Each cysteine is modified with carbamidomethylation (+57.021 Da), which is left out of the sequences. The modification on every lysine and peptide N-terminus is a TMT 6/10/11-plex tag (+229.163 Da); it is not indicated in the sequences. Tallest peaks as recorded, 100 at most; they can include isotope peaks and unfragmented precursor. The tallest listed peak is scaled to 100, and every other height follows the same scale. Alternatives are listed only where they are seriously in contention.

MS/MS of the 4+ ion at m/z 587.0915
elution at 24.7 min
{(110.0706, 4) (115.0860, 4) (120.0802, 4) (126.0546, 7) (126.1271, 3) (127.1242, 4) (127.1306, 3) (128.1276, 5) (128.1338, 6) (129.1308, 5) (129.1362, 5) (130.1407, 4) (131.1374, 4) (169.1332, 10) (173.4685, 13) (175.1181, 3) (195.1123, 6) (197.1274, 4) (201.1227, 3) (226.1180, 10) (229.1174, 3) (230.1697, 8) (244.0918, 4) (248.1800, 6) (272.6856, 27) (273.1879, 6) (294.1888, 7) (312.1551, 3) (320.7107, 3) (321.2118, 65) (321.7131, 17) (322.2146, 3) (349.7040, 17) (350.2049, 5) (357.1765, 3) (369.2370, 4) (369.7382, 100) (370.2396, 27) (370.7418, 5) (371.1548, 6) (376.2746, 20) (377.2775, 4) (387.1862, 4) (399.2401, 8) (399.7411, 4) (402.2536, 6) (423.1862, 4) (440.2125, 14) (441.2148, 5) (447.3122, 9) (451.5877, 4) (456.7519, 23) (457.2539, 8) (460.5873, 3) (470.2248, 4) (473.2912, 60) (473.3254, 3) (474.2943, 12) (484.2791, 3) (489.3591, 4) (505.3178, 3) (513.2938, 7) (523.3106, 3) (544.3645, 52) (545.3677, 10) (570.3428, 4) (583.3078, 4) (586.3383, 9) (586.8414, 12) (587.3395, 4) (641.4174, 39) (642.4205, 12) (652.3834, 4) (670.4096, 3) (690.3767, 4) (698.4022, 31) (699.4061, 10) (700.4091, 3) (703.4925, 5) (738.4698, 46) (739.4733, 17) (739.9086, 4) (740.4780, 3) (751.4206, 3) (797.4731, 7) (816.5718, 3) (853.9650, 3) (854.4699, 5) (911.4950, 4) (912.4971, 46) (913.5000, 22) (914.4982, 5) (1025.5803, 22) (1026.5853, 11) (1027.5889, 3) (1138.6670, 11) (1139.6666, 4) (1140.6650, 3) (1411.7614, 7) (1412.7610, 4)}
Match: TAAPQVDLIGTDPVPPPAK 0.99
Molecular formula: C101[13C]8H179N23[15N]2O31; Calculated monoisotopic mass: 2344.3408 Da; Mass error: -1.7 ppm; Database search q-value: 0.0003; Protein match: ARF GTPase activator-like protein (CTHT_0044160, G0S912); Location: 171-189; Neutral mass: 2344.337 Da
Assigned peaks: reporter ion (126.1271) | reporter ion (127.1242) | reporter ion (127.1306) | reporter ion (128.1276) | reporter ion (128.1338) | reporter ion (129.1308) | reporter ion (129.1362) | reporter ion (130.1407) | reporter ion (131.1374) | internal PV-CO (169.1332) | internal PP (195.1123) | internal PV (197.1274) | internal DL-CO (201.1227) | internal PQ (226.1180) | internal DL (229.1174) | tag ion (230.1697) | y3++ (272.6856) | y3++ M+1 (273.1879) | internal DPV (312.1551) | y4++ (321.2118) | y4++ M+1 (321.7131) | y4++ M+2 (322.2146) | y5++ (369.7382) | y5++ M+1 (370.2396) | y5++ M+2 (370.7418) | internal GTDP (371.1548) | y1 (376.2746) | y1 M+1 (377.2775) | internal IGTD (387.1862) | b2 (402.2536) | internal PQVD (440.2125) | internal PQVD M+1 (441.2148) | y2 (447.3122) | b3 (473.2912) | b3 M+1 (474.2943) | y3 (544.3645) | y3 M+1 (545.3677) | b4 (570.3428) | y4 (641.4174) | y4 M+1 (642.4205) | a5 (670.4096) | b5 (698.4022) | b5 M+1 (699.4061) | b5 M+2 (700.4091) | y5 (738.4698) | y5 M+1 (739.4733) | y5 M+2 (740.4780) | b6 (797.4731) | b7 (912.4971) | b7 M+1 (913.5000) | b7 M+2 (914.4982) | b8 (1025.5803) | b8 M+1 (1026.5853) | b8 M+2 (1027.5889) | b9 (1138.6670) | b9 M+1 (1139.6666) | b9 M+2 (1140.6650) | b12 (1411.7614) | b12 M+1 (1412.7610)

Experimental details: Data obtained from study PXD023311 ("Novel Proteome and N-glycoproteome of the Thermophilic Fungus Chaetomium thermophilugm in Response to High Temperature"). Sample organism: Thermochaetoides thermophila. Experimental condition: strain: CGMCC 3.17990; material: mycelium; medium: CCM medium; time: 3 days growth; temperature: 30, 50 and 55 °C mixed in one TMT set; fraction: 1. Protease for the digest: trypsin. The mass spectrometer used was Q Exactive Plus, with HCD as the fragmentation method.